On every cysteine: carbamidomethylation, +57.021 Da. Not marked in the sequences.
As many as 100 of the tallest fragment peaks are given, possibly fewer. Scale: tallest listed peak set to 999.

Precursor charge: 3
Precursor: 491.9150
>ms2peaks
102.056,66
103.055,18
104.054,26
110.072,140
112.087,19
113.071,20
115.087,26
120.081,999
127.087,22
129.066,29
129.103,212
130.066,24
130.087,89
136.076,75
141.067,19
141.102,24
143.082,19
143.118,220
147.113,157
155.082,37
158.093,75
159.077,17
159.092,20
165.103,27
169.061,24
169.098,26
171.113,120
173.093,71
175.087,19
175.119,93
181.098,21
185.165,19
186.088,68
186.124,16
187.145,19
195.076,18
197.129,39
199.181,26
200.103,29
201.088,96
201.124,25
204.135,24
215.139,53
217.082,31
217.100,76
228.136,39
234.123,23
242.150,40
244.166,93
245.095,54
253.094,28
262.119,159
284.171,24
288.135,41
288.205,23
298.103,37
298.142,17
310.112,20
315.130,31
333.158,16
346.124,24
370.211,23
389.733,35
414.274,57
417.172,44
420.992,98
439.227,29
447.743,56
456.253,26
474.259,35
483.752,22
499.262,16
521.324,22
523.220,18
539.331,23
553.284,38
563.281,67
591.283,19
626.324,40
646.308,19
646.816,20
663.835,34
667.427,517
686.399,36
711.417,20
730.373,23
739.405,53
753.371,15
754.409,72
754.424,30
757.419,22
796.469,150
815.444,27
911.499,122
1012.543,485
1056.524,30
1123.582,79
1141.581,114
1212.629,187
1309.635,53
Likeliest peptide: FNAETDEPRPGLK
Probability: 98%
Also possible: n/a
PTMs: none; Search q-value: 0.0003; Source protein: Sulfurtransferase (sseA, A0A7H8UHI2); Protein positions: 180-192; Species: Enterobacter cloacae; Order not shown by the fragments: P8-R9, P10-L12
Matched peaks: imm(E) (102.056); imm(R-NH3) (112.087); imm(F) (120.081); internal PG-CO (127.087); y1-H2O (129.103); y1-NH3 (130.087); internal GL-CO (143.118); y1 (147.113); internal PG (155.082); internal NA-CO (158.093); internal GL (171.113); internal AE-CO (173.093); internal NA (186.088); internal AE (201.088); internal TD (217.082); a2 (234.123); b2-NH3 (245.095); b2 (262.119); internal NAE (315.130); b3 (333.158); internal ETD (346.124); y7-H2O^2 (389.733); y4 (414.274); y8-NH3^2 (447.743); y8^2 (456.253); internal PRPGL (521.324); y12^2 (663.835); y6 (667.427); y7 (796.469); y8 (911.499); y9 (1012.543); y10-H2O (1123.582); y10 (1141.581); y11 (1212.629); b12-H2O (1309.635)

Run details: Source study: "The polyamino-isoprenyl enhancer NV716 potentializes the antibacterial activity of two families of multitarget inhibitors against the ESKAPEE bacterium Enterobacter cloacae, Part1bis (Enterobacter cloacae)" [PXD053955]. organism=Enterobacter cloacae. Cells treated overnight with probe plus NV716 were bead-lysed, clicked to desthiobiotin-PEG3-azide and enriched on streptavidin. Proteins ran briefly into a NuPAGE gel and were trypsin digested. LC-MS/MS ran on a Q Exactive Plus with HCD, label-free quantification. Sample details: strain: ATCC 23355; material: cell lysate; extract: streptavidin enrichment of click-labelled proteins. Enzyme: trypsin. The mass spectrometer used for acquisition was Q Exactive Plus. Fragments with a clear isotope pattern were recalculated as singly charged ions.